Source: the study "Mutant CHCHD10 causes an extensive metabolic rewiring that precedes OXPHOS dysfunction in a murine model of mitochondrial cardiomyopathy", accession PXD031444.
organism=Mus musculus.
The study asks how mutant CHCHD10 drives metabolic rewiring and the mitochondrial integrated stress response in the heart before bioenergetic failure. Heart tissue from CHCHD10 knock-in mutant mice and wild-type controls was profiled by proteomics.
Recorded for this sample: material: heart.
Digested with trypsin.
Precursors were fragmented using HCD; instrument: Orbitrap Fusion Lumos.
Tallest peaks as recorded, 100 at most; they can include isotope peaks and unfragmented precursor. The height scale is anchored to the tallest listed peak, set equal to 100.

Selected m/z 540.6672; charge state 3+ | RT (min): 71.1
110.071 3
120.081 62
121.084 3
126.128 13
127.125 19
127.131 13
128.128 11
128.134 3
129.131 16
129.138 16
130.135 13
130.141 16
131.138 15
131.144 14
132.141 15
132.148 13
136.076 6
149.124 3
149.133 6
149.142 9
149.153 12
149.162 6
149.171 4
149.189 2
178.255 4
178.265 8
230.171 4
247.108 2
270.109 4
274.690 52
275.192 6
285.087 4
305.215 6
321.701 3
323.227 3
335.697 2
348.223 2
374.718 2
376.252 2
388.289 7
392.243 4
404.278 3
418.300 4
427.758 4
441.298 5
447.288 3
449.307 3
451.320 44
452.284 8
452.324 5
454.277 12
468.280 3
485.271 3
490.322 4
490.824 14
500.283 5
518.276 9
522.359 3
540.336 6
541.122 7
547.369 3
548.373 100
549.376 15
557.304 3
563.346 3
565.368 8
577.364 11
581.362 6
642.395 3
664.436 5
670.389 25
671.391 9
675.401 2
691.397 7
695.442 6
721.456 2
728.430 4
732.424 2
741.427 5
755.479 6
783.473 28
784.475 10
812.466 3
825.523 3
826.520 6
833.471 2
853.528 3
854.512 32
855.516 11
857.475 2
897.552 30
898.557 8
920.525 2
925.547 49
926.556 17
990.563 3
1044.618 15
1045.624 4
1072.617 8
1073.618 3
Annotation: 451.320 [y1 +K[+304.2071]] | 548.373 [y2 +P] | 274.690 [y2^2] | 695.442 [y3 +F] | 348.223 [y3^2] | 500.283 [b4] | 557.304 [b5 +G] | 670.389 [b6 +L] | 335.697 [b6^2] | 783.473 [b7 +L] | 392.243 [b7^2] | 854.512 [b8 +A] | 427.758 [b8^2] | 925.547 [b9 +A] | 1072.617 [b10 +F] | 642.395 [a6] | 755.479 [a7] | 826.520 [a8] | 897.552 [a9] | 1044.618 [a10] | 120.081 [imm(F)] | 305.215 [whole tag] | 126.128 [reporter] | 127.125 [reporter] | 127.131 [reporter] | 128.128 [reporter] | 128.134 [reporter] | 129.131 [reporter] | 129.138 [reporter] | 130.135 [reporter] | 130.141 [reporter] | 131.138 [reporter] | 131.144 [reporter] | 132.141 [reporter] | 132.148 [reporter] | 121.084 [imm(F) 13C] | 275.192 [y2^2 13C] | 452.324 [y1 13C] | 549.376 [y2 13C] | 671.391 [b6 13C] | 784.475 [b7 13C] | 855.516 [b8 13C] | 898.557 [a9 13C] | 926.556 [b9 13C] | 1045.624 [a10 13C] | 1073.618 [b10 13C]
Call: TRIEGLLAAFPK[+304.2071]
Probability correct: 99%
Mods: a TMTpro tag on K12
Calculated mass: 1618.9731 Da
Precursor error: +4.1 ppm
Matched intensity: 75%
Bonds covered: 8 of 11
Protein match: Coatomer subunit delta (Arcn1, Q5XJY5)
Taxon: Mus musculus
Measured neutral mass: 1618.980 Da
Order not fixed by the main ion series: T1-E4